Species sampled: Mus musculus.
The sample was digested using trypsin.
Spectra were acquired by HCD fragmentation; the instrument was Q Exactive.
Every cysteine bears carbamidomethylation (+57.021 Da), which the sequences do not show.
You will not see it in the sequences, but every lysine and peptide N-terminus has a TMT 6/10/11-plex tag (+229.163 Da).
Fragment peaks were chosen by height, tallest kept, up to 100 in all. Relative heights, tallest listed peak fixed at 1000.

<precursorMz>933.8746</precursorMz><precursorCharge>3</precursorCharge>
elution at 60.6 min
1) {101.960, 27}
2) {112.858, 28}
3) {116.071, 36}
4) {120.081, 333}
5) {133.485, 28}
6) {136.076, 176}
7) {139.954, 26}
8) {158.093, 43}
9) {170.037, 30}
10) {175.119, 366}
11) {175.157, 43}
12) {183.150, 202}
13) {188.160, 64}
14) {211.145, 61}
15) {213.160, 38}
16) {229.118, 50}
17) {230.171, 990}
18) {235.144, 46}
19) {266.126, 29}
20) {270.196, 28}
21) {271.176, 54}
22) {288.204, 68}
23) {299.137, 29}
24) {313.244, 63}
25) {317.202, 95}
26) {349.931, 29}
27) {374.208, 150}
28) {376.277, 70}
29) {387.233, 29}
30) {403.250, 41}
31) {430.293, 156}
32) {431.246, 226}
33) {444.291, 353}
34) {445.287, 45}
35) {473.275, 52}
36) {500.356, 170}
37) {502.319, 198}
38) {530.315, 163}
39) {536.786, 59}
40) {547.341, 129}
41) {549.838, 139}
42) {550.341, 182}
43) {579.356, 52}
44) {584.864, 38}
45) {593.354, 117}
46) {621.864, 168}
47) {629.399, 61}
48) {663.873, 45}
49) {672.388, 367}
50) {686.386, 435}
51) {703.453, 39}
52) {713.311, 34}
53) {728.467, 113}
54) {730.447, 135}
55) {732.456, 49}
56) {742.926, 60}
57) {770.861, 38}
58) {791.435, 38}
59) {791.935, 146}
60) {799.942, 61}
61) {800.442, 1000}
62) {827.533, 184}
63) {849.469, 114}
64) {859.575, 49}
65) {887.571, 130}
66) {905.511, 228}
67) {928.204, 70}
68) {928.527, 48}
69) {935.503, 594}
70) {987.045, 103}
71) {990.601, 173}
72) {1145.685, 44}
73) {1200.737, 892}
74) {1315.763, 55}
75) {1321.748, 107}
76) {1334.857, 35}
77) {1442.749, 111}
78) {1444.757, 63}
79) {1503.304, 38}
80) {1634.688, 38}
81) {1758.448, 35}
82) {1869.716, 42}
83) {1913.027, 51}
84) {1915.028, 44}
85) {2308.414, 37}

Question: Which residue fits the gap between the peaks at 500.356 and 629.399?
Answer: The gap equals 129.043 and corresponds to glutamate (E), which has a residue mass of 129.043.

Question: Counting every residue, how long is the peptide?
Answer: It has 21 residues.

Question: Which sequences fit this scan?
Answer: SNVKPNSGELDPLYVVEVLLR (prob. 99%)

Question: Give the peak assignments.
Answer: [(136.076, "Y immonium"), (158.093, "y1-17"), (175.119, "y1"), (183.150, "internal-PL-28"), (211.145, "internal-PL"), (213.160, "internal-VL"), (229.118, "internal-LD"), (230.171, "intact tag"), (271.176, "y2-17"), (288.204, "y2"), (299.137, "internal-PNS"), (317.202, "b1"), (374.208, "internal-PLY"), (403.250, "a2"), (431.246, "b2"), (444.291, "b4^2+"), (473.275, "internal-PLYV"), (500.356, "y4"), (502.319, "a3"), (530.315, "b3"), (549.838, "b6^2+"), (550.341, "b6^2+ M+1"), (593.354, "b7^2+"), (621.864, "b8^2+"), (629.399, "y5"), (686.386, "b9^2+"), (728.467, "y6"), (742.926, "b10^2+"), (791.435, "b11-18^2+"), (791.935, "b11-17^2+"), (800.442, "b11^2+"), (827.533, "y7"), (859.575, "a4"), (887.571, "b4"), (905.511, "b13^2+"), (928.204, "p-17^3+"), (987.045, "b14^2+"), (990.601, "y8"), (1200.737, "y10"), (1315.763, "y11"), (1913.027, "y17")]